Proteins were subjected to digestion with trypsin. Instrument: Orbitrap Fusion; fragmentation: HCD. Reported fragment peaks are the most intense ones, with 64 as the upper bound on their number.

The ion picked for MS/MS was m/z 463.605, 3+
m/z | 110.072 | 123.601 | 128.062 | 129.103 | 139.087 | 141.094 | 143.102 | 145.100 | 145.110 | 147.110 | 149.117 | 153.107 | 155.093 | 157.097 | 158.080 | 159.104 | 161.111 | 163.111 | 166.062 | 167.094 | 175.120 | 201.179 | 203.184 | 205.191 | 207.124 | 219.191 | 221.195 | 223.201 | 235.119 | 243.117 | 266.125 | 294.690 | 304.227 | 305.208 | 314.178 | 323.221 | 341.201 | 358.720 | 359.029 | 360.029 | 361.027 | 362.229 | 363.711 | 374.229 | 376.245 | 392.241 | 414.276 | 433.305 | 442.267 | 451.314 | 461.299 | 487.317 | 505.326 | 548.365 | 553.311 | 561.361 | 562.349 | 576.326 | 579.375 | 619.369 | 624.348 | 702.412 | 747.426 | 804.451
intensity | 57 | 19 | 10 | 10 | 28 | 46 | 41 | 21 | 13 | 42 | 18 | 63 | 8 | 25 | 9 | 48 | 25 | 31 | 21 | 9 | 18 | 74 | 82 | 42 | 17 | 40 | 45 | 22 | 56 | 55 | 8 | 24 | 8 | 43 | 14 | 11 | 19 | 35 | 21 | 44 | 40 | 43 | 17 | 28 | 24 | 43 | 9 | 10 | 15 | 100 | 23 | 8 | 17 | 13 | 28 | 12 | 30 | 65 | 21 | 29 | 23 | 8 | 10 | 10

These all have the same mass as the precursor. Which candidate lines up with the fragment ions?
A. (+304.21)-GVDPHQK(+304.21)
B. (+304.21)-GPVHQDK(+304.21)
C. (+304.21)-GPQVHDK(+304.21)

(A)

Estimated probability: 99%
Marked peaks: y1 (451.314), y2 (579.375), y3++ (358.720), b1 (362.229), b2 (461.299), b3 (576.326), y2-H2O (561.361), y2-NH3 (562.349), a2 (433.305), Imm-H (110.072), intact tag (305.208)